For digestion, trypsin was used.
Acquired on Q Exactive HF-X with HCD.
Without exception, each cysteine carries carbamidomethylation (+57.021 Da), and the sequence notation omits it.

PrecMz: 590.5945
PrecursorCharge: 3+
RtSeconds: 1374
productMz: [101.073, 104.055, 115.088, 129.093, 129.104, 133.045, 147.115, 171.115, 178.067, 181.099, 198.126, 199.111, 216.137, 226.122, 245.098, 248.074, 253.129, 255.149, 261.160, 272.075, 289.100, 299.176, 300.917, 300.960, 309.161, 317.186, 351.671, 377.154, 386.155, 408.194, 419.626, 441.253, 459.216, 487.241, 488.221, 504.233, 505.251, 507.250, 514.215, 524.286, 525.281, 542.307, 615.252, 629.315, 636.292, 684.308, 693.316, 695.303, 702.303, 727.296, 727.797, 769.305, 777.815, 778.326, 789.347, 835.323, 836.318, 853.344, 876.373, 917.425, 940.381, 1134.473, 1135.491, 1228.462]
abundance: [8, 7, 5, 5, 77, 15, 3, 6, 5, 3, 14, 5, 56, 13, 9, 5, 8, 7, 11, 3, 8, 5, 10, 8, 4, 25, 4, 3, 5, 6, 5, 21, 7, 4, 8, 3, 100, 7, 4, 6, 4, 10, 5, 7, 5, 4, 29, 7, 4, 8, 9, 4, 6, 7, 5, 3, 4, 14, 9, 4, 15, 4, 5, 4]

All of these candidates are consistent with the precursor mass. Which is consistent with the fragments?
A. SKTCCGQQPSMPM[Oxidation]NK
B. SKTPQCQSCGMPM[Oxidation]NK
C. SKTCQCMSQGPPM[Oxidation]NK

SKTPQCQSCGMPM[Oxidation]NK, labeled B. b and y ions matched to peaks: 11 for A, 18 for B and 9 for C.

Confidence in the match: 0.99
Labelled peaks: Q immonium = 101.073; M immonium = 104.055; y_1-18 = 129.104; C(cam) immonium = 133.045; y_1 = 147.115; b_2-18 = 198.126; b_2-17 = 199.111; b_2 = 216.137; int. PQ = 226.122; int. PM[Oxidation] = 245.098; int. SC = 248.074; y_4^2 = 253.129; y_2 = 261.160; int. QC = 289.100; b_3-18 = 299.176; b_3 = 317.186; b_6^2 = 351.671; int. PQC = 386.155; y_3 = 408.194; y_4-64 = 441.253; b_8^2 = 459.216; y_4-18 = 487.241; y_4-17 = 488.221; y_4 = 505.251; int. PQCQ = 514.215; b_5-18 = 524.286; b_5-17 = 525.281; b_5 = 542.307; y_6-64 = 629.315; y_5 = 636.292; y_6 = 693.316; y_12^2 = 727.296; y_12^2 M+1 = 727.797; y_13-17^2 = 769.305; y_13^2 = 777.815; y_7-64 = 789.347; y_7-17 = 836.318; y_7 = 853.344; b_8 = 917.425; y_8 = 940.381; b_10 = 1134.473; y_10 = 1228.462